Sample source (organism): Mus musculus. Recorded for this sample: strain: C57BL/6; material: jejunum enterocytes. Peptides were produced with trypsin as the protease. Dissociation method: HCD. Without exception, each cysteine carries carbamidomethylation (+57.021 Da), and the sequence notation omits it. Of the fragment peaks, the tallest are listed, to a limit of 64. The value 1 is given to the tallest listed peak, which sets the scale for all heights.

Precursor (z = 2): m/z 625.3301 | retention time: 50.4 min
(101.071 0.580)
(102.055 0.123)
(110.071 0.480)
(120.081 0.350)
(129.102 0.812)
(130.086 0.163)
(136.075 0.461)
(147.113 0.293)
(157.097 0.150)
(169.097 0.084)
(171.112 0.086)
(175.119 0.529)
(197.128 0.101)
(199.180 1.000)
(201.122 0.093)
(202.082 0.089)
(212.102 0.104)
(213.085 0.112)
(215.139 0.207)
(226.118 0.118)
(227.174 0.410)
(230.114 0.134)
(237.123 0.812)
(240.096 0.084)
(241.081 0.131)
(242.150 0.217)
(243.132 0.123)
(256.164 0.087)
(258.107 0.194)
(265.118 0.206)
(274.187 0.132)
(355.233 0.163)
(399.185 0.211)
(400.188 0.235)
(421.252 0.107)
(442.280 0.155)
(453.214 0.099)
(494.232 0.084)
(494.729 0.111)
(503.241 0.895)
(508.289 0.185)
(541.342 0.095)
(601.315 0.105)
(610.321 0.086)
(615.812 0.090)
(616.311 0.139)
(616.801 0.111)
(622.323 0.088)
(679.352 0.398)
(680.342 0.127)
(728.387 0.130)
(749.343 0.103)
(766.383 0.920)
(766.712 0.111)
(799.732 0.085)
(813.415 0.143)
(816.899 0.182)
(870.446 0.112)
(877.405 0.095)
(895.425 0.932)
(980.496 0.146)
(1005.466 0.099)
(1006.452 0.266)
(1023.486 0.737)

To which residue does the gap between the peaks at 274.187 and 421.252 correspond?
The peaks are 147.065 apart, matching phenylalanine (F) with residue mass 147.068.

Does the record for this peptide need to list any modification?
No, there is none to report.

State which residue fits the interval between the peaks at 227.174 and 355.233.
The interval measures 128.059 and matches glutamine (Q), residue mass 128.059.

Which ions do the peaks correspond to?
[(175.119, "y1"), (274.187, "y2"), (421.252, "y3"), (508.289, "y4"), (622.323, "y5"), (679.352, "y6"), (766.383, "y7"), (895.425, "y8"), (1023.486, "y9"), (227.174, "b2"), (355.233, "b3"), (877.405, "y8-H2O"), (1005.466, "y9-H2O"), (1006.452, "y9-NH3"), (503.241, "y9-H2O 2+"), (610.321, "b6-H2O"), (199.180, "a2"), (202.082, "int NS"), (230.114, "int QE-CO"), (240.096, "int QE-H2O"), (242.150, "int LQ"), (258.107, "int QE"), (101.071, "immonium Q"), (102.055, "immonium E"), (120.081, "immonium F")]

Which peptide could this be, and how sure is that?
LLQESGNSFVR, 0.99

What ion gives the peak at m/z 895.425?
Peak m/z 895.425 -> y8: the last 8 residues (ESGNSFVR), charge 1+.

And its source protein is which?
1-phosphatidylinositol 4,5-bisphosphate phosphodiesterase delta-1 (Plcd1, Q8R3B1), residues 531 to 541.